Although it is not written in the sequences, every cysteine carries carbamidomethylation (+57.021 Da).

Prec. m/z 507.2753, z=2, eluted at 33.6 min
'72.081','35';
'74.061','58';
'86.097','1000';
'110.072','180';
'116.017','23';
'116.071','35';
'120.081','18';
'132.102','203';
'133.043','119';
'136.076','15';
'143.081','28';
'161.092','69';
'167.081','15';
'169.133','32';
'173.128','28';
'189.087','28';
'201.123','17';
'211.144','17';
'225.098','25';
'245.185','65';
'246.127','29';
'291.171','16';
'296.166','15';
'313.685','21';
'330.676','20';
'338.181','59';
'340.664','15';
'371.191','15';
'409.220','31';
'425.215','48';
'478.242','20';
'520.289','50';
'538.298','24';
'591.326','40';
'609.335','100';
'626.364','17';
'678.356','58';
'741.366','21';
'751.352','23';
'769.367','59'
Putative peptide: TVHSLACLL
Chance of being right: 99%
Precursor mass error: -1.5 ppm
Matched intensity: 81%
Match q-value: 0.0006
Source protein: Multifunctional protein CAD (CAD, P27708)
Taxon: Homo sapiens
Observed mass: 1012.536 Da
Termini: one end was not made by the enzyme
Order taken from the database: T1-V2
Fragment assignments: y1 = 132.102, y2 = 245.185, b2 = 201.123, b3 = 338.181, b4 = 425.215, b5 = 538.298, b6 = 609.335, b7 = 769.367, b5-H2O = 520.289, b6-H2O = 591.326, b6-H2O^2+ = 296.166, b7-H2O = 751.352, a1 = 74.061, a2 = 173.128, int HS = 225.098, int HSLA = 409.220, imm(V) = 72.081, imm(L/I) = 86.097, imm(H) = 110.072, imm(C(cam)) = 133.043

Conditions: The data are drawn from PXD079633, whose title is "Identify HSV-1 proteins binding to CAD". The sample derives from Homo sapiens. Recorded for this sample: strain: HEK293T; material: cell lysate; genotype: overexpression of Flag-tagged CAD; treatment: HSV-1 infection. The proteins had been digested by trypsin. MS2 spectra: HCD, acquired on Q Exactive.